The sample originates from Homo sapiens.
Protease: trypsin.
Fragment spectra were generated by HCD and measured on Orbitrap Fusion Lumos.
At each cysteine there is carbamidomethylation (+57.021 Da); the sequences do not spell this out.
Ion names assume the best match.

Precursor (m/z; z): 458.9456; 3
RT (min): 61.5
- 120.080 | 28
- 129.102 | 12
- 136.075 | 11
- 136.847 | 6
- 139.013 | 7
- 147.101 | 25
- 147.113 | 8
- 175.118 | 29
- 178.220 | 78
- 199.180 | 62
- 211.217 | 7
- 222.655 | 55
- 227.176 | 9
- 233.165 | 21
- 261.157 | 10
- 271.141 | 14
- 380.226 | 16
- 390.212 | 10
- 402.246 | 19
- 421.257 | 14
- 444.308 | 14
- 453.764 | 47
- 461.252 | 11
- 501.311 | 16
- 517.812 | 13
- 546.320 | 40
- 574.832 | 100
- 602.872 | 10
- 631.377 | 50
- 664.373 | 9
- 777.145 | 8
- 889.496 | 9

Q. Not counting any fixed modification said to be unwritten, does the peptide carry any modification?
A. Yes, a diglycine remnant of ubiquitin on K3.

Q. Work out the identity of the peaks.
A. {"immonium F": 120.080, "y1": 175.118, "a2": 199.180, "y3²⁺": 222.655, "b2": 227.176, "y6²⁺": 380.226, "int(K[GG]F)": 390.212, "y3": 444.308, "y7²⁺": 453.764, "y8²⁺": 574.832, "y9²⁺": 631.377, "y7-NH3": 889.496}

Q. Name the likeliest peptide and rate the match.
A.
1. LIK[GG]FLSDLRR (prob. 0.99)

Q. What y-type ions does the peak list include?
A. y1, y3, y6, y7, y8 and y9.

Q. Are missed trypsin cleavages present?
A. 1 missed, following R9.

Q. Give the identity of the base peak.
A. m/z 574.832 = y8²⁺; the last 8 residues (KFLSDLRR), charge 2+.